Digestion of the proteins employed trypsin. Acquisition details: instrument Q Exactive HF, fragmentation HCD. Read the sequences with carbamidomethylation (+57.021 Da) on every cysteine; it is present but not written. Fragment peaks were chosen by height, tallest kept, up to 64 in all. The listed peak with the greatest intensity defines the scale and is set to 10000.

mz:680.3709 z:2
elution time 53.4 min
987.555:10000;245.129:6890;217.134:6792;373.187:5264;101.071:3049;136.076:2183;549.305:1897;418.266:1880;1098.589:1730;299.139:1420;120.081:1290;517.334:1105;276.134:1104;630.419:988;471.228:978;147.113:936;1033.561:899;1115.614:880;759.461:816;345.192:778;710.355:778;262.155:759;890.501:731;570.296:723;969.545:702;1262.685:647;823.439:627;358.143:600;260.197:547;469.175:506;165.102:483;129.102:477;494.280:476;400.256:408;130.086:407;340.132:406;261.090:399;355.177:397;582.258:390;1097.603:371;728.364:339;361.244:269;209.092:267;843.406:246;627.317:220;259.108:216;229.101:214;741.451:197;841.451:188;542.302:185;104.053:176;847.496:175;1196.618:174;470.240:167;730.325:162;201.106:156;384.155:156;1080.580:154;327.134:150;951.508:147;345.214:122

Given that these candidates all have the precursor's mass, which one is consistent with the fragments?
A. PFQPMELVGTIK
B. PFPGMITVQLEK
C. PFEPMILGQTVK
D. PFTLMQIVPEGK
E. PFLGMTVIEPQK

Best fit: A
Match counts for b and y ions: 17 for A, 4 for B, 5 for C, 4 for D and 4 for E.

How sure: 99%
Annotated peaks: immonium Q at 101.071 | immonium M at 104.053 | immonium F at 120.081 | y1-H2O at 129.102 | y1-NH3 at 130.086 | y1 at 147.113 | internal PM-CO at 201.106 | a2 at 217.134 | internal PM at 229.101 | b2 at 245.129 | y2 at 260.197 | internal ME at 261.090 | internal FQ at 276.134 | internal PME-H2O at 340.132 | a3 at 345.192 | b3-H2O at 355.177 | internal PME at 358.143 | y3 at 361.244 | b3 at 373.187 | y4-H2O at 400.256 | y4 at 418.266 | b4 at 470.240 | internal PMEL at 471.228 | y9++ at 494.280 | y5 at 517.334 | y10-H2O++ at 549.305 | internal PMELV at 570.296 | internal PMELVG at 627.317 | y6 at 630.419 | b6 at 730.325 | y7-H2O at 741.451 | y7 at 759.461 | b7 at 843.406 | y8 at 890.501 | y9-H2O at 969.545 | y9 at 987.555 | y10-H2O at 1097.603 | y10-NH3 at 1098.589 | y10 at 1115.614 | y11 at 1262.685